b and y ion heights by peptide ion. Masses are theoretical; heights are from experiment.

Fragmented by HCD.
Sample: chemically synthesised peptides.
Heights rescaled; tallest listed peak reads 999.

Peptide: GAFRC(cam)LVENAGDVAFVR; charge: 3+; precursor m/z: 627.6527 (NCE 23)
129.066 10 b2
175.119 40 y1
274.187 50 y2
296.184 20 y5^2
353.179 80 b6^2
402.713 120 b7^2
417.727 30 y8^2
421.256 180 y3
432.235 20 b4
467.234 130 b8^2
474.749 70 y9^2
492.293 490 y4
524.256 270 b9^2
539.270 70 y10^2
559.774 559 b10^2
588.285 50 b11^2
591.361 270 y5
592.266 10 b5
645.798 190 b12^2
695.333 50 b13^2
705.350 170 b6
706.388 240 y6
730.851 40 b14^2
763.410 999 y7
803.412 10 y14^2
804.419 340 b7
834.447 230 y8
876.946 30 y15^2
933.461 190 b8
948.490 210 y9
1047.504 50 b9
1077.532 140 y10
1118.541 10 b10
1176.601 10 y11
1290.590 30 b12

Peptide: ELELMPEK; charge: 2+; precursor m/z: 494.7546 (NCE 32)
147.113 160 y1
243.134 190 b2
276.155 130 y2
372.177 50 b3
373.208 999 y3
504.249 340 y4
617.333 170 y5
746.375 250 y6

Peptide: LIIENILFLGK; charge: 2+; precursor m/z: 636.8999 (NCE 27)
147.113 20 y1
204.134 140 y2
227.175 649 b2
317.218 90 y3
340.259 70 b3
464.287 170 y4
469.302 30 b4
523.816 130 y9^2
577.371 150 y5
580.358 20 y10^2
583.345 50 b5
690.455 70 y6
696.429 40 b6
804.498 270 y7
809.513 10 b7
933.540 430 y8
956.582 20 b8
1046.625 999 y9
1159.708 50 y10

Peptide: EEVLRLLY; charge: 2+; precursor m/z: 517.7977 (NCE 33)
182.081 939 y1
259.092 320 b2
295.165 220 y2
471.245 90 b4
564.350 470 y4
627.346 140 b5
677.434 779 y5
740.430 250 b6
776.503 999 y6
853.514 240 b7

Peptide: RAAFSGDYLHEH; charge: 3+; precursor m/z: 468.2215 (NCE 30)
156.077 250 y1
211.593 130 y3^2
267.145 50 b5^2
268.135 110 y4^2
285.119 200 y2
299.183 330 b3
349.666 260 y5^2
407.180 80 y6^2
422.178 599 y3
435.691 100 y7^2
446.251 559 b4
479.207 90 y8^2
533.283 160 b5
535.262 380 y4
559.773 40 b10^2
590.305 280 b6
624.294 40 b11^2
698.326 160 y5
705.331 999 b7
813.353 70 y6
868.395 310 b8
870.374 120 y7
957.406 60 y8
981.479 80 b9

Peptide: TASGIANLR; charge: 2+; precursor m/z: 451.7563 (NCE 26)
173.092 719 b2
175.119 40 y1
260.124 80 b3
288.203 20 y2
293.687 60 y5^2
317.146 50 b4
365.714 100 y7^2
401.233 20 y8^2
402.246 140 y3
430.230 30 b5
473.283 529 y4
586.367 100 y5
643.389 270 y6
730.421 999 y7
801.458 50 y8

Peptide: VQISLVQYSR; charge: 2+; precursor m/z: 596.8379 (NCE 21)
175.119 20 y1
228.134 929 b2
262.151 50 y2
341.218 260 b3
425.214 80 y3
428.250 60 b4
483.274 70 y8^2
541.334 70 b5
547.304 120 y9^2
553.273 160 y4
640.403 60 b6
652.341 280 y5
765.425 120 y6
768.461 30 b7
852.457 649 y7
931.525 20 b8
965.541 999 y8

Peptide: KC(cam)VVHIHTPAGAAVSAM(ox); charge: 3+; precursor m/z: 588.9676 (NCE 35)
166.053 999 y1
237.090 240 y2
289.133 20 b2
324.122 90 y3
388.201 20 b3
437.739 20 b7^2
487.270 20 b4
488.263 50 b8^2
536.790 10 b9^2
572.308 40 b10^2
600.819 70 b11^2
624.329 40 b5
636.338 170 b12^2
671.856 180 b13^2
721.390 30 b14^2
737.413 30 b6
764.906 10 b15^2
874.472 20 b7
975.519 30 b8

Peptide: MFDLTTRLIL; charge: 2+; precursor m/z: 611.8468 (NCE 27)
132.102 160 y1
245.186 160 y2
279.116 220 b2
394.143 290 b3
433.215 140 b7^2
489.758 130 b8^2
615.419 150 y5
716.466 500 y6
829.551 250 y7
865.424 130 b7
944.578 999 y8
978.508 350 b8
1091.646 200 y9

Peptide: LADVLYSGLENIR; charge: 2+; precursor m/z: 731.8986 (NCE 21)
175.119 70 y1
185.128 80 b2
288.203 50 y2
300.155 290 b3
399.224 529 b4
402.246 90 y3
512.308 500 b5
531.289 150 y4
532.790 30 y9^2
582.325 20 y10^2
639.838 50 y11^2
644.373 80 y5
675.371 280 b6
701.394 460 y6
762.403 120 b7
788.426 749 y7
819.425 40 b8
932.509 50 b9
951.489 999 y8
1061.551 30 b10
1064.573 490 y9
1163.642 60 y10
1175.594 20 b11
1278.669 80 y11
1288.678 30 b12